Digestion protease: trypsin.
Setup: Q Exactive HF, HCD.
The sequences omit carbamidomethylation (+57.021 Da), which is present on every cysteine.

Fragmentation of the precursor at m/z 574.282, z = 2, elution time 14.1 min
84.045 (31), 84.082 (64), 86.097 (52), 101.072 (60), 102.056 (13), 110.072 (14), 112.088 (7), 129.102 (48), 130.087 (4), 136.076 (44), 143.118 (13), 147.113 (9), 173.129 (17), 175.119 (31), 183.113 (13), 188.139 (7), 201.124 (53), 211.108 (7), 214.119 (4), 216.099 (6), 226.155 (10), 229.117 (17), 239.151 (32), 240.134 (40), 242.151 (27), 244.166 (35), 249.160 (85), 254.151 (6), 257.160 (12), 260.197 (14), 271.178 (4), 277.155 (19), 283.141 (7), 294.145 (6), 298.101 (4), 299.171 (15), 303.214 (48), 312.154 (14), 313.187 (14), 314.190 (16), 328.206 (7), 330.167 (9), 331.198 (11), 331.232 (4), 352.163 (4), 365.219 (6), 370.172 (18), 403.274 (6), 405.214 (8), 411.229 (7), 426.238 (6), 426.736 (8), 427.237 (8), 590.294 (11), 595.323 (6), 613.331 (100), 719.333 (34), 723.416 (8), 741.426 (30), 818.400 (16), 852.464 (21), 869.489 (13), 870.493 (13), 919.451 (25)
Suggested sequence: EVTVEDGDKR
Assignment confidence: 99%
Close rivals: -
Elemental formula: C46H78N14O20 | Calculated monoisotopic mass: 1146.5517 Da | Matched intensity: 30% | Bonds covered: 6 of 9 | Observed mass: 1146.549 Da
Explained peaks:
84.045 31 E-H2O immonium
84.082 64 K-NH3 immonium
86.097 52 unassigned
101.072 60 unassigned
102.056 13 a1
110.072 14 unassigned
112.088 7 R-NH3 immonium
129.102 48 unassigned
130.087 4 unassigned
136.076 44 unassigned
143.118 13 unassigned
147.113 9 unassigned
173.129 17 unassigned
175.119 31 y1
183.113 13 unassigned
188.139 7 unassigned
201.124 53 a2
211.108 7 b2-H2O
214.119 4 unassigned
216.099 6 unassigned
226.155 10 unassigned
229.117 17 b2
239.151 32 unassigned
240.134 40 unassigned
242.151 27 unassigned
244.166 35 unassigned
249.160 85 unassigned
254.151 6 unassigned
257.160 12 unassigned
260.197 14 unassigned
271.178 4 unassigned
277.155 19 unassigned
283.141 7 unassigned
294.145 6 unassigned
298.101 4 unassigned
299.171 15 unassigned
303.214 48 y2
312.154 14 b3-H2O
313.187 14 unassigned
314.190 16 unassigned
328.206 7 unassigned
330.167 9 b3
331.198 11 unassigned
331.232 4 unassigned
352.163 4 unassigned
365.219 6 unassigned
370.172 18 unassigned
403.274 6 unassigned
405.214 8 unassigned
411.229 7 b4-H2O
426.238 6 unassigned
426.736 8 unassigned
427.237 8 unassigned
590.294 11 y5
595.323 6 unassigned
613.331 100 unassigned
719.333 34 y6
723.416 8 unassigned
741.426 30 unassigned
818.400 16 y7
852.464 21 unassigned
869.489 13 unassigned
870.493 13 unassigned
919.451 25 y8